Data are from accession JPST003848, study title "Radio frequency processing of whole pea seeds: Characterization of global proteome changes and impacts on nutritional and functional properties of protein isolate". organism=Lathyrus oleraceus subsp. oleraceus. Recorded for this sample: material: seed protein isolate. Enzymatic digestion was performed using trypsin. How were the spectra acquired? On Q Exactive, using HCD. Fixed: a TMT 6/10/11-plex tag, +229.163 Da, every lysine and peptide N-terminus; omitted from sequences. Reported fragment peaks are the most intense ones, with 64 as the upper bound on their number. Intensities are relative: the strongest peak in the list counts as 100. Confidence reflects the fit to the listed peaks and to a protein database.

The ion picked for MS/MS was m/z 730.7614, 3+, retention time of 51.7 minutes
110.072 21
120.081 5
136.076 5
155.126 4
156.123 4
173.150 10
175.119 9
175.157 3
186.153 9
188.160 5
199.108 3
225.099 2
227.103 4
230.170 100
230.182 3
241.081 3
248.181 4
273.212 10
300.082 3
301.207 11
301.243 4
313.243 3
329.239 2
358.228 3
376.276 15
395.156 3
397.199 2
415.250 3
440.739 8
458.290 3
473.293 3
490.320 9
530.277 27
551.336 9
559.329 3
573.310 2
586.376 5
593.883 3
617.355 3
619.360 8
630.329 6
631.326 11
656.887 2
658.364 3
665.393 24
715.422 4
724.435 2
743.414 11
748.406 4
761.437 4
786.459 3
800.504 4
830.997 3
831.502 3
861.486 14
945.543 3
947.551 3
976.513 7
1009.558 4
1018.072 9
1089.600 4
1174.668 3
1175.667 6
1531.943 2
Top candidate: ANDTIKLDLEENK, high
Molecular formula: C87[13C]12H167N20[15N]3O31; Intensity explained: 60%; Cleavages seen: 11 of 12; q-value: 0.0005; Measured neutral mass: 2189.262 Da
Peak assignments:
ion	m/z
cleaved tag	230.17
a_1	273.21
b_1	301.21
y_1	376.28
b_2	415.25
y_2-NH3	473.29
y_2	490.32
b_3	530.28
b_6++	551.34
KLD internal	586.38
y_3	619.36
b_4	631.33
b_8-NH3++	656.89
b_8++	665.39
y_8-NH3++	715.42
y_4	748.41
b_10++	786.46
y_10++	831.00
y_10++ iso1	831.50
y_5	861.49
y_12++	945.54
y_6	976.51
y_7	1089.60